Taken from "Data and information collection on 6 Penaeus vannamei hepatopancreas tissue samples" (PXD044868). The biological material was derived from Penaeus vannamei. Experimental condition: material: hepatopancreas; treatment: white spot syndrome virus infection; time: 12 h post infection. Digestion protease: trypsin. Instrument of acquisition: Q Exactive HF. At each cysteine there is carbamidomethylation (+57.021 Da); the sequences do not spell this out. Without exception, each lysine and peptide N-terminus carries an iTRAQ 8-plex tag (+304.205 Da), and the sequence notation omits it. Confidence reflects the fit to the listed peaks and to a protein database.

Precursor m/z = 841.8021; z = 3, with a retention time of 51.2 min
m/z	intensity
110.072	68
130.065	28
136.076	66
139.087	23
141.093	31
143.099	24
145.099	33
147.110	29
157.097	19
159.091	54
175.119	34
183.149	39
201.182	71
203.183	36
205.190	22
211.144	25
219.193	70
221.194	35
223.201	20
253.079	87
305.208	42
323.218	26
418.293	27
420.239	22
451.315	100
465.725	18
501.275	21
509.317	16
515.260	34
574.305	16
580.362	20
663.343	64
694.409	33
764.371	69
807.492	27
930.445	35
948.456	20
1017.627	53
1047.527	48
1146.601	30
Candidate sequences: {"DTQDPSVVVNFPILNEK": 0.99}
Modifications: only the fixed ones
Formula: C99[13C]14H183N27[15N]2O35
Monoisotopic mass: 2522.3842 Da
Error: +0.1 ppm
Matched intensity: 31%
Cleavages seen: 10 of 16
Precursor neutral mass: 2522.384 Da
Stretches of unproven order: T2-D4, P5-S6, V9-F11, P12-I13
Annotation: y1 = 451.315 | y2 = 580.362 | y3 = 694.409 | y4 = 807.492 | y6 = 1017.627 | y6++ = 509.317 | b1 = 420.239 | b4 = 764.371 | b6 = 948.456 | b7 = 1047.527 | b8 = 1146.601 | b6-H2O = 930.445